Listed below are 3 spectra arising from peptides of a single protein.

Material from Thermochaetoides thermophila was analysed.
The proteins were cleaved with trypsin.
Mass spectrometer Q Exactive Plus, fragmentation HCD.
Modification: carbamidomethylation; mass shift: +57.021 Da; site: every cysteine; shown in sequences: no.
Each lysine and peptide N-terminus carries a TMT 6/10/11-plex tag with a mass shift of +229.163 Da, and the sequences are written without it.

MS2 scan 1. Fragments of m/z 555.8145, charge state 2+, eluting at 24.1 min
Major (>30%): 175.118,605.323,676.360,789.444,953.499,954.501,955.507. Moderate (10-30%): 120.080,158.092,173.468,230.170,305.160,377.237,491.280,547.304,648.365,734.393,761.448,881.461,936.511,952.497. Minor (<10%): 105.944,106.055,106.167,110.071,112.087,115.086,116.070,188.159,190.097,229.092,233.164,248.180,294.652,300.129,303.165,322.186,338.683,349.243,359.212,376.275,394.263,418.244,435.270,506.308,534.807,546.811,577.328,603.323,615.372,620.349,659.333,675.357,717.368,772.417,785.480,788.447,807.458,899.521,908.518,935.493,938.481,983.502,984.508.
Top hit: FNNALFR 0.99
Peak labels:
ion	m/z
y1	175.118
y2	322.186
y3	435.270
y4	506.308
y5	620.349
y6	734.393
b1	377.237
b2	491.280
b3	605.323
b4	676.360
b5	789.444
b6	936.511
y1-NH3	158.092
y2-NH3	305.160
y3-NH3	418.244
y5-NH3	603.323
y6-NH3	717.368
b4-NH3	659.333
b5-NH3	772.417
a1	349.243
a3	577.328
a4	648.365
a5	761.448
a6	908.518
precursor-H2O 2+	546.811
precursor-NH3 2+	547.304
internal-NN	229.092
internal-NNA	300.129
imm(R-NH3)	112.087
imm(F)	120.080
whole tag	230.170

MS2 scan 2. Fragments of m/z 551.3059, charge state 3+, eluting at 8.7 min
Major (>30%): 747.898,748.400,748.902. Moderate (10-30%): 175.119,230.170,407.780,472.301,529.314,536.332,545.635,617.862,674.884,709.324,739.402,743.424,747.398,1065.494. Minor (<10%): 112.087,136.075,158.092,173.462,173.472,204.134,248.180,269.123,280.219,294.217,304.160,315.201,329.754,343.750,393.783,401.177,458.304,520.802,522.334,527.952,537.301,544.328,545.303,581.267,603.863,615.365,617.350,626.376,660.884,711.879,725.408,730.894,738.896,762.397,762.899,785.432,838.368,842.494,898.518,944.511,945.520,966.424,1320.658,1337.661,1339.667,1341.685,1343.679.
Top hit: KVQEQYNER 0.90
Peak labels:
ion	m/z
y1	175.119
y2	304.160
y4	581.267
y5	709.324
y6	838.368
y7	966.424
y8	1065.494
b1 2+	294.217
b2 2+	343.750
b3 2+	407.780
b4 2+	472.301
b5 2+	536.332
b6 2+	617.862
b7 2+	674.884
b8 2+	739.402
y1-NH3	158.092
y3-NH3	401.177
b8-NH3 2+	730.894
precursor-H2O 3+	545.303
precursor-NH3 3+	545.635
imm(R-NH3)	112.087
imm(Y)	136.075
whole tag	230.170

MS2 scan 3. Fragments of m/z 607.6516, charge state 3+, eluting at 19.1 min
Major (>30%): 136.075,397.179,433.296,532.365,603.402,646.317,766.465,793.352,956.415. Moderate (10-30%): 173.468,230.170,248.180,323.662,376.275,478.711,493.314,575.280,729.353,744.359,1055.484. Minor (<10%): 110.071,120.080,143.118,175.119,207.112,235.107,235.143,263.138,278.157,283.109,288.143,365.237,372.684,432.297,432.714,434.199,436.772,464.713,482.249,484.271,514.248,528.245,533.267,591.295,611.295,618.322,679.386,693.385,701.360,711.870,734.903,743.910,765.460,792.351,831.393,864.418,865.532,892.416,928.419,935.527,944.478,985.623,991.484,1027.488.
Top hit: QGCAM[+15.9949]YVYAVGK 0.99
Peak labels:
ion	m/z
y1	376.275
y2	433.296
y3	532.365
y4	603.402
y5	766.465
y6	865.532
b3	575.280
b4	646.317
b5	793.352
b6	956.415
b7	1055.484
b5-CH4SO	729.353
b6-CH4SO	892.416
b7-CH4SO	991.484
a4	618.322
a6	928.419
a7	1027.488
internal-YA-CO	207.112
internal-YA	235.107
internal-YV-CO	235.143
internal-YV	263.138
imm(Y)	136.075
whole tag	230.170

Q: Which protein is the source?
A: homogentisate 1,2-dioxygenase (CTHT_0044520, G0S946, Chaetomium thermophilum).

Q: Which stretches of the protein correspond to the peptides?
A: QGCAMYVYAVGK (139-150), FNNALFR (269-275), KVQEQYNER (441-449).

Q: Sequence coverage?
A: Residues covered: 28; residues in the protein: 471; coverage: 6%.